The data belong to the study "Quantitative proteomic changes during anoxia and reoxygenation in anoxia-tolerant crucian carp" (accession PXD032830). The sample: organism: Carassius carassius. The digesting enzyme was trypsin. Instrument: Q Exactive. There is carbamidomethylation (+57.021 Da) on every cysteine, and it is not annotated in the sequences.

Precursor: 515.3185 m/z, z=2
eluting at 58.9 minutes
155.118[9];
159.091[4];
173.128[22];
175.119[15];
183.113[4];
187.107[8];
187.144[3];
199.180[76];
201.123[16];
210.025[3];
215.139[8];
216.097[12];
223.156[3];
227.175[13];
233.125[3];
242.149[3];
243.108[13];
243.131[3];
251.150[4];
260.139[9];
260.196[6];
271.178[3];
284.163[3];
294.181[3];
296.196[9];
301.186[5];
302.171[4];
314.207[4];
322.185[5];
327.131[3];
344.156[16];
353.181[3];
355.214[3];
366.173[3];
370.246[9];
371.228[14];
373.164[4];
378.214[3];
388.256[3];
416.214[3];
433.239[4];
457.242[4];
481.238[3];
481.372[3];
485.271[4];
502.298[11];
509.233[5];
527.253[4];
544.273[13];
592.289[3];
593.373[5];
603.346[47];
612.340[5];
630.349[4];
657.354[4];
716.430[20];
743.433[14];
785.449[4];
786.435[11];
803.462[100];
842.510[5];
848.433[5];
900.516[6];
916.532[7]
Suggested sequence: LLSLTNQLK - very strong
PTMs: none; Elemental formula: C46H84N12O14; Precursor error: -0.5 ppm; Matched intensity: 70%; Cleavages seen: 6 of 8; Order not shown by the fragments: L8-K9
Assignments: 173.128 [internal LS-CO]; 183.113 [internal LS-H2O]; 187.144 [internal LT-CO]; 199.180 [a2]; 201.123 [internal LS]; 215.139 [internal LT]; 216.097 [internal TN]; 227.175 [b2]; 242.149 [internal QL]; 243.108 [internal NQ]; 260.196 [y2]; 284.163 [internal SLT-H2O]; 296.196 [b3-H2O]; 302.171 [internal SLT]; 314.207 [b3]; 344.156 [internal TNQ]; 370.246 [y3-H2O]; 371.228 [y3-NH3]; 388.256 [y3]; 416.214 [internal SLTN]; 457.242 [internal LTNQ]; 485.271 [y4-NH3]; 502.298 [y4]; 603.346 [y5]; 716.430 [y6]; 785.449 [y7-H2O]; 786.435 [y7-NH3]; 803.462 [y7]